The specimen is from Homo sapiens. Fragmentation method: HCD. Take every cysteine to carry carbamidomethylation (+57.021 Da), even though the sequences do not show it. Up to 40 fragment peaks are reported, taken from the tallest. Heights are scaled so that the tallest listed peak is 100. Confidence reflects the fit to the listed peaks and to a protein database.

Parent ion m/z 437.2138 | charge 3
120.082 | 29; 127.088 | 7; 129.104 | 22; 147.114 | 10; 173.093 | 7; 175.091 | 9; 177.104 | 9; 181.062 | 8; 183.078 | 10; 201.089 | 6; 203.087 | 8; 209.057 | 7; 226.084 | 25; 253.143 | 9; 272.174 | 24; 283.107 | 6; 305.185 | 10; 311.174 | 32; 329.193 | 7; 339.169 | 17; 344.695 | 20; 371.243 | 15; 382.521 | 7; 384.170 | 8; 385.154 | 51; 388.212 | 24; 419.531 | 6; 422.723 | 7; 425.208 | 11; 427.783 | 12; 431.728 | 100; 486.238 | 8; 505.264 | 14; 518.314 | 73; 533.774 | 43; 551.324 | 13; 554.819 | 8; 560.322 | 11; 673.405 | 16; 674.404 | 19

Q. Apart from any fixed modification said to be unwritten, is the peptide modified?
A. Negative.

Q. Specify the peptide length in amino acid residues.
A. It has 12 residues.

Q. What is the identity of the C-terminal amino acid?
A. K = lysine.

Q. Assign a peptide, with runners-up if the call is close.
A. ENGFSSHFVSAK
Assignment confidence: confident, 99%

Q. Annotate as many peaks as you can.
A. 147.114 is y(1); 305.185 is y(3); 551.324 is y(5); 344.695 is y(6)^2; 388.212 is y(7)^2; 431.728 is y(8)^2; 505.264 is y(9)^2; 533.774 is y(10)^2; 129.104 is y(1)-H2O; 422.723 is y(8)-H2O^2; 226.084 is b(2)-H2O; 283.107 is b(3)-H2O; 120.082 is imm. F